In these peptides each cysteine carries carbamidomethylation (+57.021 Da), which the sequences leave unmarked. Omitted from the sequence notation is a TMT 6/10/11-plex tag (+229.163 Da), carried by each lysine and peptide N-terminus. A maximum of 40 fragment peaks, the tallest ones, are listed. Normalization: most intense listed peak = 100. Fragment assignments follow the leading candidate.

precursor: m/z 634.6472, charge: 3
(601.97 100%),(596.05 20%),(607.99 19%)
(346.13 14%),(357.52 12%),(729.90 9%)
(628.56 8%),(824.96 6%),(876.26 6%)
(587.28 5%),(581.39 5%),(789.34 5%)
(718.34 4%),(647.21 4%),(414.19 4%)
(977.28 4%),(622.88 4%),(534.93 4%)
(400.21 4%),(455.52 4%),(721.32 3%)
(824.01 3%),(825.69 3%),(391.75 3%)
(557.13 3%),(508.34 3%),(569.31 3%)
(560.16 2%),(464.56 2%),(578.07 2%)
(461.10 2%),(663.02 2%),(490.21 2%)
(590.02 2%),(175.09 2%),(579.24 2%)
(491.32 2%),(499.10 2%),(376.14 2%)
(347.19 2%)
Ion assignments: 175.09 is y1 +R, 346.13 is y3 +GN, 461.10 is y4 +D, 560.16 is y5 +V, 647.21 is y6 +S, 718.34 is y7 +A, 789.34 is y8 +A, 876.26 is y9 +S, 977.28 is y10 +T, 721.32 is b12++, 357.52 is b5-H3PO4++, 414.19 is b6-H3PO4++, 508.34 is b8-H3PO4++, 622.88 is b11-H3PO4++, 729.90 is b13-H3PO4++, 601.97 is parent-H3PO4+++
Rank 1: SRTAS[Phospho]LTSAASVDGNR
Probability correct: 55%
Not ruled out: S[Phospho]RTASLTSAASVDGNR, probability 30%; SRT[Phospho]ASLTSAASVDGNR, probability 15%
These differ only in where the modification sits.
Protein: Protein NDRG2 (NDRG2, Q9UN36) | Precursor neutral mass: 1900.920 Da

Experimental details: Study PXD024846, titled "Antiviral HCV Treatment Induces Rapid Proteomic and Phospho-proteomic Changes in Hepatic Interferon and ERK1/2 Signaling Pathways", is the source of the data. Source species: Homo sapiens. The study asks how the liver proteome and phosphoproteome change when chronic hepatitis C is treated with direct-acting antivirals. Paired liver biopsies from 8 patients, taken before and immediately after treatment, were TMT-labelled and analysed for global proteins and phosphopeptides. Spectrometer: Orbitrap Fusion. Fragment tolerance: 0.5 m/z.